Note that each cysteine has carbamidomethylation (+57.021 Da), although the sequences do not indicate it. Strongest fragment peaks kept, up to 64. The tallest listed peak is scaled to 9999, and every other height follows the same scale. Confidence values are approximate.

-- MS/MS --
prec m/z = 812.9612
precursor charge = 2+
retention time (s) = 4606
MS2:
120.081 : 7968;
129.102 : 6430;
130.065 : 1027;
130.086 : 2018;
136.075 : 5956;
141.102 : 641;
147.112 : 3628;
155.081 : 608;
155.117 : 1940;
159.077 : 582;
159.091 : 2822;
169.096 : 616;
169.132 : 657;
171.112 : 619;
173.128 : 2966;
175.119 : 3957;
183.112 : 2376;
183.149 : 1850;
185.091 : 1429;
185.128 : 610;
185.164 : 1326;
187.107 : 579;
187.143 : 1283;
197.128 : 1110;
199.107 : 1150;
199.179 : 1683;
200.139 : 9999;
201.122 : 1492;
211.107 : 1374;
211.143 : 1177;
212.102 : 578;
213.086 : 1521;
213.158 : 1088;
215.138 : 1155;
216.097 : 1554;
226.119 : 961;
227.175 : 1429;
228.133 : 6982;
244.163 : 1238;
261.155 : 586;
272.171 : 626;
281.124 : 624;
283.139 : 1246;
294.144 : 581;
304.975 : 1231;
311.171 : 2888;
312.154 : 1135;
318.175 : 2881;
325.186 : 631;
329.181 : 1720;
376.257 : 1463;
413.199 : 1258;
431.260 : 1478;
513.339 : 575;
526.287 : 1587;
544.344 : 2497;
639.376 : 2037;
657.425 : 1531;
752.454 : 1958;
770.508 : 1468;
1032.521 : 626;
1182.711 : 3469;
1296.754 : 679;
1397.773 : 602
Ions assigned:
y1+	147.112
y2+	261.155
y3+	318.175
y4+	431.260
y5+	544.344
y6+	657.425
y7+	770.508
y11+	1182.711
y12+	1296.754
y13+	1397.773
b2+	228.133
b3+	329.181
y1-H2O+	129.102
y1-NH3+	130.086
b2-NH3+	211.107
b3-H2O+	311.171
b3-NH3+	312.154
a2+	200.139
internal PN[Deamidated]TV	413.199
internal PN[Deamidated]TVI	526.287
Call: NLTNPN[Deamidated]TVIILIGNK, 90%
Modified residues: deamidation on N6
Elemental formula: C72H125N19O23
Calculated monoisotopic mass: 1623.9196 Da
Intensity explained: 45%
Backbone bonds with an ion: 10 of 14
Taxon: Mus musculus

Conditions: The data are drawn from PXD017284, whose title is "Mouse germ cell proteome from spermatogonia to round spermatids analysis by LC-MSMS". Species of origin: Mus musculus. Experimental condition: material: male germ cells; fraction: fraction 4. Protease used: trypsin. Fragmentation by HCD; spectra measured on Q Exactive HF.